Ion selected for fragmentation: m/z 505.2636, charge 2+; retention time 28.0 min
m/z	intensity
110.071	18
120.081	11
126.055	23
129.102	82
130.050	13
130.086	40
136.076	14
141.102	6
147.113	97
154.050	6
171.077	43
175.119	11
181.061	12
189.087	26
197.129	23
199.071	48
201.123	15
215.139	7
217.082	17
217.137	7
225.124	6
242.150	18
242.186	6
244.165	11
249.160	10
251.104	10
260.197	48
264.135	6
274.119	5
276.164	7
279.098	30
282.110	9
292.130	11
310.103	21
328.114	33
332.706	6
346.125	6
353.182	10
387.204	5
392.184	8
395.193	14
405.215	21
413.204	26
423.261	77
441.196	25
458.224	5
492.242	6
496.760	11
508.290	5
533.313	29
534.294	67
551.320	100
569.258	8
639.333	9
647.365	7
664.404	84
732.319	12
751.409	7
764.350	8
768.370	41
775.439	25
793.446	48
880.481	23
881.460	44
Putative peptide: ESEIQYLK
Conf.: 0.99
Modifications: none | Elemental formula: C45H72N10O16 | Monoisotopic mass: 1008.5128 Da | Share of listed intensity explained: 66% | Bonds covered: 7 of 7 | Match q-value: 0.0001 | Source protein: Myosin phosphatase Rho-interacting protein (Mprip, P97434) | Location: 909-916 | Taxon: Mus musculus | Residues the ladder does not order: none
Ion assignments: y1-H2O = 129.102; y1-NH3 = 130.086; immonium Y = 136.076; y1 = 147.113; a2 = 189.087; b2-H2O = 199.071; b2 = 217.082; internal-IQ = 242.150; y2-H2O = 242.186; y2 = 260.197; internal-QY-CO = 264.135; y4++ = 276.164; internal-QY = 292.130; b3-H2O = 328.114; y5++ = 332.706; b3 = 346.125; internal-IQY = 405.215; y3 = 423.261; b4-H2O = 441.196; internal-SEIQ = 458.224; y4-H2O = 533.313; y4-NH3 = 534.294; y4 = 551.320; b5-H2O = 569.258; y5 = 664.404; b6-H2O = 732.319; y6-H2O = 775.439; y6 = 793.446; y7 = 880.481

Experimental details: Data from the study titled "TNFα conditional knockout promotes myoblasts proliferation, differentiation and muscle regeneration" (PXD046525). Biological source: Mus musculus. Nuclear/cytoplasmic protein kit extraction, sonication, acetone precipitation, trypsin digestion, DTT/IAA; nanoLC (EASY-nLC 1200, 25 cm C18, 90 min gradient) on Orbitrap Exploris 480 with FAIMS (-45/-65 V), DDA top-25 HCD. Enzyme: trypsin. Spectra were acquired by HCD fragmentation; the instrument was Orbitrap Exploris 480.